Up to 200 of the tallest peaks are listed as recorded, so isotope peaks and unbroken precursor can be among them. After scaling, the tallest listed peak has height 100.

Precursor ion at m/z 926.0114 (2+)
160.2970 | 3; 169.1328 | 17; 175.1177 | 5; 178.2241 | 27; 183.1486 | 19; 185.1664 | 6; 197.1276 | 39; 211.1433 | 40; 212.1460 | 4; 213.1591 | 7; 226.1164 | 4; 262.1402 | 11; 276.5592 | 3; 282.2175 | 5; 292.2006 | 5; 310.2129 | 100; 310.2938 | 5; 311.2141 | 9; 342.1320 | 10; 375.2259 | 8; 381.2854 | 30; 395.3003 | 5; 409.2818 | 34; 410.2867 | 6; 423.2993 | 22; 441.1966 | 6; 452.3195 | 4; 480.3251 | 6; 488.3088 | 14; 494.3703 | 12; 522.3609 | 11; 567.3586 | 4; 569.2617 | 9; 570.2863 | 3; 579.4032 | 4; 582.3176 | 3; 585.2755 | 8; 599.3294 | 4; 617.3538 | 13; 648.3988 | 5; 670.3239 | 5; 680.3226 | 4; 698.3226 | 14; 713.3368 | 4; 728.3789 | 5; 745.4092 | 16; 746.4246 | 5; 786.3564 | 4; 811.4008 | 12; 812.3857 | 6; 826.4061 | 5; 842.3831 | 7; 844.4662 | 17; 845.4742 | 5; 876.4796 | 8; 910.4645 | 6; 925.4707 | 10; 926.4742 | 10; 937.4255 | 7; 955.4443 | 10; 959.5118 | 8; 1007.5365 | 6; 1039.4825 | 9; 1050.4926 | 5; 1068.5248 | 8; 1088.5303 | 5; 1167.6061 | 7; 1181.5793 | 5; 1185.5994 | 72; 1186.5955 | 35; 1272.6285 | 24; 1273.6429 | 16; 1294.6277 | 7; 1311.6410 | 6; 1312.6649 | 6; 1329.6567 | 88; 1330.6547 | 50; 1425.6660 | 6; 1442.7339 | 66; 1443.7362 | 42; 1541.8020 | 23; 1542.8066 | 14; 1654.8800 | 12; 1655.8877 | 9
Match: VPLVLGSPEDVQELLDK (very strong)
Theoretical neutral mass: 1850.0037 Da
Matched intensity: 80%
Cleavages seen: 15 of 16
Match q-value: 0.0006
Precursor neutral mass: 1850.008 Da
Order taken from the database: D16-K17
Matched peaks: 169.1328 (a2), 183.1486 (internal PL-CO), 185.1664 (internal LV-CO), 197.1276 (b2), 211.1433 (internal PL), 212.1460 (internal PL+i), 213.1591 (internal LV), 262.1402 (y2), 282.2175 (a3), 292.2006 (b3-H2O), 310.2129 (b3), 311.2141 (b3+i), 342.1320 (internal PED), 375.2259 (y3), 381.2854 (a4), 409.2818 (b4), 410.2867 (b4+i), 423.2993 (internal PLVL), 441.1966 (internal PEDV), 488.3088 (y4), 494.3703 (a5), 522.3609 (b5), 599.3294 (y5-H2O), 617.3538 (y5), 648.3988 (b7-H2O), 728.3789 (y6-NH3), 745.4092 (y6), 844.4662 (y7), 845.4742 (y7+i), 876.4796 (y16²⁺), 959.5118 (y8), 1007.5365 (b10), 1088.5303 (y9), 1167.6061 (y10-H2O), 1185.5994 (y10), 1186.5955 (y10+i), 1272.6285 (y11), 1273.6429 (y11+i), 1311.6410 (y12-H2O), 1329.6567 (y12), 1330.6547 (y12+i), 1442.7339 (y13), 1443.7362 (y13+i), 1541.8020 (y14), 1542.8066 (y14+i), 1654.8800 (y15), 1655.8877 (y15+i)

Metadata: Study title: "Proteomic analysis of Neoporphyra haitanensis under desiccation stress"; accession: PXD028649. The sample was taken from Pyropia haitanensis. Sample conditions: material: thalli; treatment: hydrated (control). The digesting enzyme was trypsin. The fragmentation method was HCD, and the measurements were made on Orbitrap Fusion Lumos.